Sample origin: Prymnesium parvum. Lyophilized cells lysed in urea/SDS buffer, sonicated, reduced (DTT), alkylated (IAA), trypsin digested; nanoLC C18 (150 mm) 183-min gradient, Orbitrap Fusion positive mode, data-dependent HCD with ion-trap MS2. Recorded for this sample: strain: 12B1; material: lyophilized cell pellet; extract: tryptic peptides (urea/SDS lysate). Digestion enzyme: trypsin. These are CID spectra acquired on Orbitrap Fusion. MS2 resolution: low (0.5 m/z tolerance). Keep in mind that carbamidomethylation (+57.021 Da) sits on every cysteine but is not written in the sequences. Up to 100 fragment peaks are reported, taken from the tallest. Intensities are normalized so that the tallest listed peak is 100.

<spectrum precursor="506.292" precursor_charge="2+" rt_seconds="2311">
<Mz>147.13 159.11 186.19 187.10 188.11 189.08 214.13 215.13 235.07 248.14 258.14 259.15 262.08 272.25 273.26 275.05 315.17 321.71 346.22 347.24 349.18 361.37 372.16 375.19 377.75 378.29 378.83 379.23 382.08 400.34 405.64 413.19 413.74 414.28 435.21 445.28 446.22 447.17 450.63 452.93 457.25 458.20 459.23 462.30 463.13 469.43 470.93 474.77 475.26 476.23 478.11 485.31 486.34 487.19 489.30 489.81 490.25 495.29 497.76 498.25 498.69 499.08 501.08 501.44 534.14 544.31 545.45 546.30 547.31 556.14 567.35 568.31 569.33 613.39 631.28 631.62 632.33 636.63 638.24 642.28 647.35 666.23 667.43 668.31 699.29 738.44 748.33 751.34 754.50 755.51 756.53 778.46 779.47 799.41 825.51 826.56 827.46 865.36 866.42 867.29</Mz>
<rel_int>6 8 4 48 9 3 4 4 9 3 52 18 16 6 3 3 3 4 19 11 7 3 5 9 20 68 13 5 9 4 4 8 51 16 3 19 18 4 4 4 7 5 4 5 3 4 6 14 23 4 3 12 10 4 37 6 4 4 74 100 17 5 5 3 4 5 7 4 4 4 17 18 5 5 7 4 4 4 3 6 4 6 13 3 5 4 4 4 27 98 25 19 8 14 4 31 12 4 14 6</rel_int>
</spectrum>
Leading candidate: GEAPLVVAQK
Confidence: very high
PTMs: none
Molecular formula: C45H78N12O14
Monoisotopic mass: 1010.5760 Da
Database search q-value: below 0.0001
Species: Prymnesium parvum
Order not fixed by the main ion series: G1-E2, P4-L5, A8-Q9
Fragment ions:
| m/z | ion |
|---|---|
| 147.13 | y1 |
| 346.22 | y3 |
| 445.28 | y4 |
| 544.31 | y5 |
| 754.50 | y7 |
| 377.75 | y7++ |
| 825.51 | y8 |
| 413.74 | y8++ |
| 187.10 | b2 |
| 258.14 | b3 |
| 567.35 | b6 |
| 159.11 | a2 |
| 498.25 | prec-NH3++ |